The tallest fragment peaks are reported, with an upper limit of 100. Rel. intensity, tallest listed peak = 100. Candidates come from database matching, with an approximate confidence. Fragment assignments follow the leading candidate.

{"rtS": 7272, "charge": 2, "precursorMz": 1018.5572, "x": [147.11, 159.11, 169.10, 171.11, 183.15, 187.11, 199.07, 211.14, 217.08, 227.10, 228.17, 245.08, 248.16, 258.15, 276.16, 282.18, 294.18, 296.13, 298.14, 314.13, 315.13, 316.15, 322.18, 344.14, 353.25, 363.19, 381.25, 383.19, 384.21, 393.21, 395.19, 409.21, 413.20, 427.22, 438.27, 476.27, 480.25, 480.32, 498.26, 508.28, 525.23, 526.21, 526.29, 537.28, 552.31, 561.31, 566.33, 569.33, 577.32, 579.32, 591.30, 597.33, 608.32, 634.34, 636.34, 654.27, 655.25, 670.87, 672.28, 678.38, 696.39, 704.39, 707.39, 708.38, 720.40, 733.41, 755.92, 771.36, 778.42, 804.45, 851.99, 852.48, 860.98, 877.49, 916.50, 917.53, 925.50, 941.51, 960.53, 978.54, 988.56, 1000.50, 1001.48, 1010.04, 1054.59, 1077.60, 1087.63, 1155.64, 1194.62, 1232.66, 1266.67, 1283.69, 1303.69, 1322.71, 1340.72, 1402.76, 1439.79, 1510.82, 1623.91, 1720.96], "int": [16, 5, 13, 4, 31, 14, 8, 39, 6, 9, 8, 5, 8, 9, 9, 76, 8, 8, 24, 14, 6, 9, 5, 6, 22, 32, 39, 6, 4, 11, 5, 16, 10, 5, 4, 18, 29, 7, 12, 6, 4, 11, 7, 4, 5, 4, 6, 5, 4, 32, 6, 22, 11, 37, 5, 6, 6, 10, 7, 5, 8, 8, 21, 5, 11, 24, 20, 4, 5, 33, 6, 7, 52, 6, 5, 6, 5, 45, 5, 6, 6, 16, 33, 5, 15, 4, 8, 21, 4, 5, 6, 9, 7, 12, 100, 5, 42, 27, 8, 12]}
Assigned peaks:
y1 +K	147.11
y2 +E	276.16
y3 +S	363.19
y4 +L	476.27
y5 +T	577.32
y6 +G	634.34
y7 +V	733.41
y8 +A	804.45
y9 +H	941.51
y10 +I	1054.59
y11 +T	1155.64
y12 +Q	1283.69
y13 +G	1340.72
y13++	670.87
y14 +V	1439.79
y14++	720.40
y15 +A	1510.82
y15++	755.92
y16 +L	1623.91
y17 +P	1720.96
y17++	860.98
y18++ +E	925.50
b2 +VS	187.11
b3 +E	316.15
b4 +P	413.20
b5 +L	526.29
b6 +A	597.33
b7 +V	696.39
b12	1232.66
b13 +A	1303.69
b14 +V	1402.76
y2-H2O	258.15
y12-NH3	1266.67
y13-H2O	1322.71
y17-H2O++	851.99
y18-H2O++	916.50
b2-H2O	169.10
b3-H2O	298.14
b4-H2O	395.19
b5-H2O	508.28
b6-H2O	579.32
b7-H2O	678.38
b11-H2O	1077.60
b12-NH3++	608.32
a2	159.11
a6	569.33
p-NH3++	1010.04
AV internal	171.11
PL-CO internal	183.15
SE-H2O internal	199.07
PL internal	211.14
SE internal	217.08
EP internal	227.10
PLA internal	282.18
SEP-H2O internal	296.13
SEP internal	314.13
PLAV internal	381.25
SEPL internal	427.22
PLAVG internal	438.27
PLAVGQ internal	566.33
y17-H2O++ isotope	852.48
Best hit: VSEPLAVGQTIHAVGTLSEK
Confidence in the match: confident
Elemental formula: C89H150N24O30 | Cleavages seen: 18 of 19 | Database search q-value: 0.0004

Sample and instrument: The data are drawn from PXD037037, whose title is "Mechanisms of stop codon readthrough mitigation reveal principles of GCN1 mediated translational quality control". Species in the dataset: Caenorhabditis elegans and Homo sapiens. The protease here was trypsin. MS instrument: Q Exactive HF | fragmentation: HCD.